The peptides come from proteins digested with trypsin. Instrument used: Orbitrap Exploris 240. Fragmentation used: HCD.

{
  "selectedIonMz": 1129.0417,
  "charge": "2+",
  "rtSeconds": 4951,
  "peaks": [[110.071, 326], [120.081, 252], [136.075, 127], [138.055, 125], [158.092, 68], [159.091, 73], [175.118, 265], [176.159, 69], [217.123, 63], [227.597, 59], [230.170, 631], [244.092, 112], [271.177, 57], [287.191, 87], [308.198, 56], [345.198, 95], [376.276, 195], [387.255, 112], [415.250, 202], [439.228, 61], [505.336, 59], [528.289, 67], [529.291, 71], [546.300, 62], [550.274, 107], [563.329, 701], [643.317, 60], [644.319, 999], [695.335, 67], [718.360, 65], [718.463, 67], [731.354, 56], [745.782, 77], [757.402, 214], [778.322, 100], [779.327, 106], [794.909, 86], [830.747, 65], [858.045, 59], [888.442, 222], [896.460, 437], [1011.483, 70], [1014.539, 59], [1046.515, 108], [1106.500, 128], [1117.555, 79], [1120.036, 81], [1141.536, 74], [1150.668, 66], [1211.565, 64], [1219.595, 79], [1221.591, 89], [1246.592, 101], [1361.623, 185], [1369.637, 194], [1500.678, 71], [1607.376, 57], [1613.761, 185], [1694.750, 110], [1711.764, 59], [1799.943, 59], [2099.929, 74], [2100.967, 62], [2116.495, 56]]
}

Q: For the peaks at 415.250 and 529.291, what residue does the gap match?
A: The separation is 114.041, consistent with asparagine (N) at residue mass 114.043.

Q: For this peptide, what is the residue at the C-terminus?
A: R, arginine.

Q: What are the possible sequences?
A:
1. [TMT6plex]-GQNDLMGTAEDFADQFLR 0.99

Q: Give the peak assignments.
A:
F immonium	120.081
y1-NH3	158.092
y1	175.118
tag ion	230.170
internal-DQ	244.092
y2-NH3	271.177
b1	287.191
a2	387.255
b2	415.250
b3	529.291
y4-NH3	546.300
y4	563.329
b4	644.319
b5	757.402
b6	888.442
y7	896.460
y8	1011.483
b8	1046.515
b9	1117.555
prec-H2O^2+	1120.036
y10	1211.565
b10	1246.592
b11	1361.623
y12	1369.637
y13	1500.678
y14	1613.761
b14	1694.750
y15-NH3	1711.764

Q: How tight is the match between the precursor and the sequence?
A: The calculated m/z comes out at 1129.0415, for an error of +0.2 ppm.